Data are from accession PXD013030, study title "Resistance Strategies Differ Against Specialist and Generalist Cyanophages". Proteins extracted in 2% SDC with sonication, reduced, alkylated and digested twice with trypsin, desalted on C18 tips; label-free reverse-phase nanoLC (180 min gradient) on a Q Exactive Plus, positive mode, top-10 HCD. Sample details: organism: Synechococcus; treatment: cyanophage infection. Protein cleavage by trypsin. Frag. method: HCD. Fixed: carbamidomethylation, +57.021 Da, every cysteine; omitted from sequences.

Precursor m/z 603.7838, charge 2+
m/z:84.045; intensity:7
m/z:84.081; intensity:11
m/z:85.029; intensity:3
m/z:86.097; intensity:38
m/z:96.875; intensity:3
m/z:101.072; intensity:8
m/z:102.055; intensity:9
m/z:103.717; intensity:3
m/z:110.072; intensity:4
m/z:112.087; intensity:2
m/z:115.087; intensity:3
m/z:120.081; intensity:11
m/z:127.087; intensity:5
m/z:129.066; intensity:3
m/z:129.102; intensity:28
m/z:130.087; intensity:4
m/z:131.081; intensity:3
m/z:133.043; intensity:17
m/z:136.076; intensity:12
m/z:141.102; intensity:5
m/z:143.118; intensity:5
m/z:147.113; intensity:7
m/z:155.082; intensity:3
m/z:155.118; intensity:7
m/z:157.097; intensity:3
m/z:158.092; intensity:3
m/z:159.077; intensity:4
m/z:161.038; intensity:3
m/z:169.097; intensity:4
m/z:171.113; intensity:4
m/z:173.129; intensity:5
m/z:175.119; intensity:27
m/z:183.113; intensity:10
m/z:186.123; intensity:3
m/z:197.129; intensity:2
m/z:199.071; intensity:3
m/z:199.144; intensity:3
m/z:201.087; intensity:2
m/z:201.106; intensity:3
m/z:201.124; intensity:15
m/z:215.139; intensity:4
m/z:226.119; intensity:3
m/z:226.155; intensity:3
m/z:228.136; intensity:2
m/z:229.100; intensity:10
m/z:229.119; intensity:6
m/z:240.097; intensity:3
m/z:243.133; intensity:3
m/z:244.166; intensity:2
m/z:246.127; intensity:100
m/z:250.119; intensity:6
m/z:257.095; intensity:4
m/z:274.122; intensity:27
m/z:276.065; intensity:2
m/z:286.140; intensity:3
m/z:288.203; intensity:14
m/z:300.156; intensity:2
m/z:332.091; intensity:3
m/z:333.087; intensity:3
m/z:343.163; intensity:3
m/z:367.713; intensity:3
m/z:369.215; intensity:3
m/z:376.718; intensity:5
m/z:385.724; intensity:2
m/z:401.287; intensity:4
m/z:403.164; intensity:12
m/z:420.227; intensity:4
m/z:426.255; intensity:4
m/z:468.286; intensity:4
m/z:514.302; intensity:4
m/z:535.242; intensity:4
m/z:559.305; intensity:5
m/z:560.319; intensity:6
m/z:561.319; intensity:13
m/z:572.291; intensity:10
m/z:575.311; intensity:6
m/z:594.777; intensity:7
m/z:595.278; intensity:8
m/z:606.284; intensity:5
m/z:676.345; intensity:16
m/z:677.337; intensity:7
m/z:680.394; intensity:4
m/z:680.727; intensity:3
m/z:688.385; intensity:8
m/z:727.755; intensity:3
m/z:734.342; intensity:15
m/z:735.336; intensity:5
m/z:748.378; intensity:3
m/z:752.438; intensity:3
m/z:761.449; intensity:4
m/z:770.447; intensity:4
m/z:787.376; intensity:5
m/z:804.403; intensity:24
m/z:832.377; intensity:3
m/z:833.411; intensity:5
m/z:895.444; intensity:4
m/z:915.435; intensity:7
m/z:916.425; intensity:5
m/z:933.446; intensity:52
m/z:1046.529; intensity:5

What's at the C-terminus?
Arginine (R)

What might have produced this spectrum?
CLEQDCLLR
Certainty: secure, 99%
Alternatives: nothing close

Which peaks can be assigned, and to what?
  84.05 immonium E-H2O
  86.10 immonium L/I
  101.07 immonium Q
  102.06 immonium E
  112.09 immonium R-NH3
  133.04 a(1)
  158.09 y(1)-NH3
  175.12 y(1)
  215.14 internal LE-CO
  243.13 internal LE
  246.13 a(2)
  274.12 b(2)
  276.07 internal DC
  288.20 y(2)
  401.29 y(3)
  403.16 b(3)
  561.32 y(4)
  594.78 precursor-H2O^2
  595.28 precursor-H2O^2+i
  676.35 y(5)
  787.38 y(6)-NH3
  804.40 y(6)
  915.44 y(7)-H2O
  916.43 y(7)-NH3
  933.45 y(7)
  1046.53 y(8)

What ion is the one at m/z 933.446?
m/z 933.446 is due to y(7), that is, the last 7 residues (EQDCLLR), charge 1+.

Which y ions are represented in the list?
y1, y2, y3, y4, y5, y6, y7 and y8.

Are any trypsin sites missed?
None.